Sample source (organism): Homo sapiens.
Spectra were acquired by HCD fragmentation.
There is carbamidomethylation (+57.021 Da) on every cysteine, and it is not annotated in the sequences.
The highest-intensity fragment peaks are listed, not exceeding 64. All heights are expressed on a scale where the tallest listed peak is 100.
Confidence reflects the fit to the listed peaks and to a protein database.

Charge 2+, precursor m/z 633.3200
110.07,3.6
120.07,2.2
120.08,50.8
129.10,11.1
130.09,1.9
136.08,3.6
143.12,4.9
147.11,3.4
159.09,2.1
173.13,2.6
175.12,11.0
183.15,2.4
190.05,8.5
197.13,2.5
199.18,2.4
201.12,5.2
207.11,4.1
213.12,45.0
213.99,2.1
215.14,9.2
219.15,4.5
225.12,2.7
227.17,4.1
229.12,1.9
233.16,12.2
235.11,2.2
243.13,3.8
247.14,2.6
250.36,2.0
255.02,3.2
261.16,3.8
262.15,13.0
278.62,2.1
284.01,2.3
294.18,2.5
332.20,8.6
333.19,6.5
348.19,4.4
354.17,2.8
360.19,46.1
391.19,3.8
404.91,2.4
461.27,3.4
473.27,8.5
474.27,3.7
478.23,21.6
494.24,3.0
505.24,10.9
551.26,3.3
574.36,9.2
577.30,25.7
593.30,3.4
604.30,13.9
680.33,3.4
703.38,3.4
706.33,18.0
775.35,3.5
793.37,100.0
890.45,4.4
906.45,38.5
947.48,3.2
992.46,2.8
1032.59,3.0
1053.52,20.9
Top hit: [Acetyl]-AVFLSEVSESR - 99%
Modified residues: acetylation on the N-terminus
Backbone bonds with an ion: 9 of 10
From protein: Volume-regulated anion channel subunit LRRC8E (LRRC8E, Q6NSJ5)
Residues: 382-392
Taxon: Homo sapiens
Interpreted peaks:
110.07,3.6 = ?
120.07,2.2 = ?
120.08,50.8 = Imm-F
129.10,11.1 = ?
130.09,1.9 = ?
136.08,3.6 = ?
143.12,4.9 = ?
147.11,3.4 = ?
159.09,2.1 = ?
173.13,2.6 = internal LS-CO
175.12,11.0 = y1
183.15,2.4 = ?
190.05,8.5 = ?
197.13,2.5 = ?
199.18,2.4 = ?
201.12,5.2 = internal LS
207.11,4.1 = ?
213.12,45.0 = b2
213.99,2.1 = ?
215.14,9.2 = ?
219.15,4.5 = internal VF-CO
225.12,2.7 = ?
227.17,4.1 = ?
229.12,1.9 = internal EV
233.16,12.2 = internal FL-CO
235.11,2.2 = ?
243.13,3.8 = ?
247.14,2.6 = internal VF
250.36,2.0 = ?
255.02,3.2 = ?
261.16,3.8 = internal FL
262.15,13.0 = y2
278.62,2.1 = ?
284.01,2.3 = ?
294.18,2.5 = ?
332.20,8.6 = a3
333.19,6.5 = ?
348.19,4.4 = internal FLS
354.17,2.8 = ?
360.19,46.1 = b3
391.19,3.8 = y3
404.91,2.4 = ?
461.27,3.4 = ?
473.27,8.5 = b4
474.27,3.7 = ?
478.23,21.6 = y4
494.24,3.0 = ?
505.24,10.9 = ?
551.26,3.3 = ?
574.36,9.2 = ?
577.30,25.7 = y5
593.30,3.4 = ?
604.30,13.9 = ?
680.33,3.4 = ?
703.38,3.4 = ?
706.33,18.0 = y6
775.35,3.5 = y7-H2O
793.37,100.0 = y7
890.45,4.4 = ?
906.45,38.5 = y8
947.48,3.2 = ?
992.46,2.8 = ?
1032.59,3.0 = ?
1053.52,20.9 = y9